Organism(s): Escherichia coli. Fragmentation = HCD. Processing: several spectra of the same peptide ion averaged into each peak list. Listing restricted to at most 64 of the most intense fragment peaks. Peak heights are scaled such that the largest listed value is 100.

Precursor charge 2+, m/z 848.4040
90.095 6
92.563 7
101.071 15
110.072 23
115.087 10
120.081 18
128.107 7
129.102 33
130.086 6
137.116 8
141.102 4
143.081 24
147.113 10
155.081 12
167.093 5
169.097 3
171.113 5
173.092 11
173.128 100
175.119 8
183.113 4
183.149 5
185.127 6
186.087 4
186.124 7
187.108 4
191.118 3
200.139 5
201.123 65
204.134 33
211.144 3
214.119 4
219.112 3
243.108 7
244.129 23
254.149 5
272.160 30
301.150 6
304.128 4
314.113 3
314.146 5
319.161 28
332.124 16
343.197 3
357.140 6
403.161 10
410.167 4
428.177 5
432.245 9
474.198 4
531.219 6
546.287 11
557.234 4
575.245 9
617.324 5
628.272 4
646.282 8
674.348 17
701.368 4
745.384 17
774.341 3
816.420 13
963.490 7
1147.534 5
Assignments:
- 147.113: y1 +K
- 204.134: y2 +G
- 319.161: y3 +D
- 432.245: y4 +I
- 546.287: y5 +N
- 617.324: y6 +A
- 674.348: y7 +G
- 745.384: y8 +A
- 816.420: y9 +A
- 963.490: y10 +F
- 201.123: b2 +TV
- 272.160: b3 +A
- 343.197: b4 +A
- 129.102: y1-H2O
- 130.086: y1-NH3
- 186.124: y2-H2O
- 187.108: y2-NH3
- 301.150: y3-H2O
- 1147.534: y12-H2O
- 183.113: b2-H2O
- 254.149: b3-H2O
- 173.128: a2
- 115.087: AA-CO internal
- 143.081: AA internal
- 171.113: VA internal
- 186.087: AN internal
- 191.118: FA-CO internal
- 219.112: FA internal
- 243.108: GAN internal
- 314.146: AGAN internal
- 120.081: imm(F)
Interpretation: TVAAM(+57.02)SDFAAGANIDGK - very high, 98%
PTMs: carbamidomethylation on M5; Elemental formula: C71H114N20O26S; Cleavages seen: 13 of 16; Taxon: Escherichia coli